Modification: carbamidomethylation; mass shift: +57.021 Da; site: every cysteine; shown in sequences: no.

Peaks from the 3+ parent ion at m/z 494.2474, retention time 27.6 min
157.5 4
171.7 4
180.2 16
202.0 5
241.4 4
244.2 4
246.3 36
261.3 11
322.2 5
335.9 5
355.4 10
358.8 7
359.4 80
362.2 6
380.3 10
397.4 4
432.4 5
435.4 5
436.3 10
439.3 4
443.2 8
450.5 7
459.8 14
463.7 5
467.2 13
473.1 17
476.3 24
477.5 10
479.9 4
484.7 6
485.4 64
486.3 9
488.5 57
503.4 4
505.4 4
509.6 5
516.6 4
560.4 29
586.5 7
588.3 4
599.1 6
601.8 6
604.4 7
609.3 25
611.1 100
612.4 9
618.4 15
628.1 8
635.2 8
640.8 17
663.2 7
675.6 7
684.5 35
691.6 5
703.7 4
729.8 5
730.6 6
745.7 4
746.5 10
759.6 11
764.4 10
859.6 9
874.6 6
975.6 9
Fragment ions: 246.3 [y2], 261.3 [b2], 359.4 [y6^2+], 362.2 [b3], 439.3 [b8^2+], 476.3 [y4], 477.5 [y4 isotope], 488.5 [p-H2O^3+], 503.4 [b9^2+], 560.4 [y10^2+], 604.4 [y5], 609.3 [b11-H2O^2+], 611.1 [y11^2+], 618.4 [b11^2+], 684.5 [y12^2+], 746.5 [b7-H2O], 764.4 [b7]
Interpretation: IM[Oxidation]TSTVDIKDDAR (secure, 99%)
Modifications: oxidation on M2
Precursor error: -2.4 ppm
Matched intensity: 54%
Cleavages seen: 7 of 12
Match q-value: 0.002
Observed mass: 1479.720 Da
Order taken from the database: S4-D7, A12-R13

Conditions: Sample species: Arabidopsis thaliana. Sample details: material: plasma membrane fraction, GFP-trap co-immunoprecipitate. Cleaved with trypsin. MS2 spectra: CID, acquired on LTQ Orbitrap Elite. MS2 resolution: low (0.5 m/z tolerance).